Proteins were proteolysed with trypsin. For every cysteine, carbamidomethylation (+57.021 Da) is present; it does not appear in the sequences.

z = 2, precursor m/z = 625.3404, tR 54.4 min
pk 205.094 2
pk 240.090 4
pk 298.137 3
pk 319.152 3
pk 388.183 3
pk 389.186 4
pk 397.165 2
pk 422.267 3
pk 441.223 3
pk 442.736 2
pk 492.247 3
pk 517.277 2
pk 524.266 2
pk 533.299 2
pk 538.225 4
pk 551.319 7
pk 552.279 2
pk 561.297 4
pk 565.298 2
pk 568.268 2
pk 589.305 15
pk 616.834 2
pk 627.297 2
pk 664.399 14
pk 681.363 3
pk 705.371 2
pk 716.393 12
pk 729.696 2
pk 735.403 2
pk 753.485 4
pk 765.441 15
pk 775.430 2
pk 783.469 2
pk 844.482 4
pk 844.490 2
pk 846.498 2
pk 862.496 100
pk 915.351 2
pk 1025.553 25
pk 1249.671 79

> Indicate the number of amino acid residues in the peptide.
Residues: 10.

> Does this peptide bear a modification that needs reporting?
Yes, namely cyclisation to pyroglutamate on the N-terminus.

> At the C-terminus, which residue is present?
Lysine, written K.

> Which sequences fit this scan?
1. (pyro)-QLYPTLEFKK 99%

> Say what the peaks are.
388.183 -> b3, 422.267 -> y3, 533.299 -> y4-H2O, 551.319 -> y4, 552.279 -> b9++, 568.268 -> b5-H2O, 616.834 -> precursor-NH3++, 664.399 -> y5, 681.363 -> b6-H2O, 716.393 -> internal PTLEFK, 765.441 -> y6, 844.490 -> y7-H2O, 862.496 -> y7, 1025.553 -> y8, 1249.671 -> precursor